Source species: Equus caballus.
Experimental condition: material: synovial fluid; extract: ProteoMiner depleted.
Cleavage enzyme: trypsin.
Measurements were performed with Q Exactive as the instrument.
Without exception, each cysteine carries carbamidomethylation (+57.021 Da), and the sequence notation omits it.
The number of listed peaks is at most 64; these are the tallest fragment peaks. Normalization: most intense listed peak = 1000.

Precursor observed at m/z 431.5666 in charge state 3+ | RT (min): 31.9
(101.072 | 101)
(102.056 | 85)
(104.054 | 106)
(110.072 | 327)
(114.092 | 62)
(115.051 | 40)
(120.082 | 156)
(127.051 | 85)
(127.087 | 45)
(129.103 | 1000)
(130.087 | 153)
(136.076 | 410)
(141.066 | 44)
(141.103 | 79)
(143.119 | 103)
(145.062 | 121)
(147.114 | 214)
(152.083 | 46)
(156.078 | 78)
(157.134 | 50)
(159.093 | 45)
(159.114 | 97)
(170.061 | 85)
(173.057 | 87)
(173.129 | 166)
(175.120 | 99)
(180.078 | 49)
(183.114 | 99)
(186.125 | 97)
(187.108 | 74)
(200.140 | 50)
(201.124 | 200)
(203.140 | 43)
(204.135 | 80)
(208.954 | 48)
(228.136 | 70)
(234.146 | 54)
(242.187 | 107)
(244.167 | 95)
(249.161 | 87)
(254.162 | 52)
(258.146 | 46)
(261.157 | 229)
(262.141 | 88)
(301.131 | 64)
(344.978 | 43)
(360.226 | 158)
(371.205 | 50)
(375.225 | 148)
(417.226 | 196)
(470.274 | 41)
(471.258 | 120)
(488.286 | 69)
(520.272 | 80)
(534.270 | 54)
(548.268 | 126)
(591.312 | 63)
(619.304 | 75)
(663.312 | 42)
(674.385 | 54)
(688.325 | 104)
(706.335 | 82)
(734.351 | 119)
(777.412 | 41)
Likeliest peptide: RPYMASVQVGGK
Probability correct: 0.99
Mods: none; Precursor error: +5.6 ppm; Cleavages seen: 10 of 11; Protein: Complement factor D (A0A3Q2LBP6); Observed mass: 1291.678 Da; Residues whose order the peaks leave open: R1-P2
What each peak is: 101.07 imm(Q), 104.05 imm(M), 129.10 y1-18, 130.09 y1-17, 136.08 imm(Y), 147.11 y1, 186.13 y2-18, 187.11 y2-17, 204.14 y2, 254.16 b2, 258.15 internal ASV, 261.16 y3, 360.23 y4, 417.23 b3, 471.26 y5-17, 488.29 y5, 520.27 y10^2, 548.27 b4, 591.31 a5, 619.30 b5, 674.39 y7, 688.33 b6-18, 706.34 b6